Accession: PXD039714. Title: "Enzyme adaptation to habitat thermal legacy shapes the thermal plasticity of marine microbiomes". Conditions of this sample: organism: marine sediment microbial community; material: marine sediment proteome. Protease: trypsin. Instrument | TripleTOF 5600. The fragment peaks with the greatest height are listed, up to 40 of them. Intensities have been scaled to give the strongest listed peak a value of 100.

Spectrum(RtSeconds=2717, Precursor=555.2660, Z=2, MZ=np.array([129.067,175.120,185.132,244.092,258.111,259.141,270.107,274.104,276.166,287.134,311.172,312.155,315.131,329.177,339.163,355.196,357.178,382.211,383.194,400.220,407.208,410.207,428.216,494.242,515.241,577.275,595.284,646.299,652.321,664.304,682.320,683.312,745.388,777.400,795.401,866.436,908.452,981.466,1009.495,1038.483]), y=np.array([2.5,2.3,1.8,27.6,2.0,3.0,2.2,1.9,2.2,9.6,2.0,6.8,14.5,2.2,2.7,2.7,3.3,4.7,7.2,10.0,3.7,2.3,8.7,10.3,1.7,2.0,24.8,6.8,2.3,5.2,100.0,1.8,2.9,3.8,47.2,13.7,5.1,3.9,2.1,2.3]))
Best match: AGDALSTSMTR
Confidence: 99%
Calculated monoisotopic mass: 1108.5183 Da; Share of listed intensity explained: 84%; Bond coverage: 10 of 10; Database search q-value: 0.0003; Measured neutral mass: 1108.517 Da
Explained peaks: 175.12 is y1 | 276.17 is y2 | 407.21 is y3 | 494.24 is y4 | 595.28 is y5 | 682.32 is y6 | 795.40 is y7 | 866.44 is y8 | 981.47 is y9 | 1038.48 is y10 | 129.07 is b2 | 244.09 is b3 | 315.13 is b4 | 428.22 is b5 | 515.24 is b6 | 259.14 is y2-NH3 | 577.28 is y5-H2O | 664.30 is y6-H2O | 777.40 is y7-H2O | 410.21 is b5-H2O | 287.13 is a4 | 400.22 is a5 | 357.18 is internal GDAL